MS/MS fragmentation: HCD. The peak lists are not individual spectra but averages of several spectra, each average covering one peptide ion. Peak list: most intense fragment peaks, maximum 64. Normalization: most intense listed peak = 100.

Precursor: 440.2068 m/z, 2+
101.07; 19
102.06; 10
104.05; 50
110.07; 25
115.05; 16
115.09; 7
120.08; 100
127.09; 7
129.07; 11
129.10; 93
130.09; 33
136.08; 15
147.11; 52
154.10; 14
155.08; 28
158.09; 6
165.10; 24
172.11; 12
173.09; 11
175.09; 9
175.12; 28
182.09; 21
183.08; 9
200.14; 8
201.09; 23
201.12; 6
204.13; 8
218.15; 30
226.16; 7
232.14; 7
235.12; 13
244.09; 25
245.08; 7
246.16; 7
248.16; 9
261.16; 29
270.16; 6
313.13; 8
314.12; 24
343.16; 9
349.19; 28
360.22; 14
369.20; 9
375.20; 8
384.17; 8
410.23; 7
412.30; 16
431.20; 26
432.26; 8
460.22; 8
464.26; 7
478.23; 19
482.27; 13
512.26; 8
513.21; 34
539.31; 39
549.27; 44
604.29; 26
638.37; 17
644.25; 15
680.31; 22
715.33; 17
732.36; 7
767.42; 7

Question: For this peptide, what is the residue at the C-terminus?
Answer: Lysine, K.

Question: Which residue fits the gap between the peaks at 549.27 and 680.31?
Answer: They sit 131.04 apart, and that matches methionine (M) (residue mass 131.04).

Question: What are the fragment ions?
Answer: a1 (101.07); immonium E (102.06); immonium M (104.05); y1-H2O (129.10); y1-NH3 (130.09); y1 (147.11); a2 (172.11); b2-H2O (182.09); b2-NH3 (183.08); y2-H2O (200.14); y2-NH3 (201.12); y2 (218.15); b3-H2O (313.13); b3-NH3 (314.12); y3 (349.19); b4-H2O (384.17); parent-H2O 2+ (431.20); y4-H2O (460.22); y4 (478.23); b5-H2O (513.21); y5 (549.27); b6-H2O (644.25); y6 (680.31)

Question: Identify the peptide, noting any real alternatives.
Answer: QAMAEMAK
Match confidence: very high, 99%

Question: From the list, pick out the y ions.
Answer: y1, y2, y3, y4, y5 and y6.

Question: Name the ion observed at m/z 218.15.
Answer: Ion: y2. m/z: 218.15. Corresponds to the last 2 residues (AK), charge 1+.